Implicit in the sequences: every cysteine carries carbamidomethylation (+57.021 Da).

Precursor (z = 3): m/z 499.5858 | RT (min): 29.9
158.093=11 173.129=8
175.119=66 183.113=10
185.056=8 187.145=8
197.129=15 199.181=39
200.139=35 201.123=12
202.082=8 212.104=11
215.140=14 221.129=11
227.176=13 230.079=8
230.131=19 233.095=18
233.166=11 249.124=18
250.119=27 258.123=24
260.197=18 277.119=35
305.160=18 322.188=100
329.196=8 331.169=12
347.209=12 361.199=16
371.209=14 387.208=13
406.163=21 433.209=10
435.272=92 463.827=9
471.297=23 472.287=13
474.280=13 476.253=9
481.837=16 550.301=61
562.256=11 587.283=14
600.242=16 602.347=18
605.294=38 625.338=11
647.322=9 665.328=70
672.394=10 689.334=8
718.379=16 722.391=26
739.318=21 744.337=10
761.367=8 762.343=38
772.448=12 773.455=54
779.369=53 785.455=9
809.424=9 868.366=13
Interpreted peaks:
| m/z | ion |
|---|---|
| 175.119 | y(1) +R |
| 322.188 | y(2) +F |
| 435.272 | y(3) +L |
| 550.301 | y(4) +D |
| 665.328 | y(5) +D |
| 779.369 | y(6) +N |
| 433.209 | y(10)(3+) |
| 200.139 | b(2) +AK |
| 347.209 | b(3) +F |
| 476.253 | b(4) +E |
| 605.294 | b(5) +E |
| 718.379 | b(6) +L |
| 158.093 | y(1)-NH3 |
| 305.160 | y(2)-NH3 |
| 647.322 | y(5)-H2O |
| 762.343 | y(6)-NH3 |
| 183.113 | b(2)-NH3 |
| 329.196 | b(3)-H2O |
| 587.283 | b(5)-H2O |
| 202.082 | internal-ND-CO |
| 230.079 | internal-ND |
| 249.124 | internal-FE-CO |
| 277.119 | internal-FE |
| 406.163 | internal-FEE |
Rank 1: AKFEELNDDLFR
Confidence: 99%
Mods: none
Formula: C67H101N17O22
Matched intensity: 55%
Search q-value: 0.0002
Stretches of unproven order: A1-K2

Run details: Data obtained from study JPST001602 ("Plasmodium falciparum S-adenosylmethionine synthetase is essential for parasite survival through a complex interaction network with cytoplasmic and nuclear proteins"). Proteins were subjected to digestion with trypsin. Acquired with HCD fragmentation.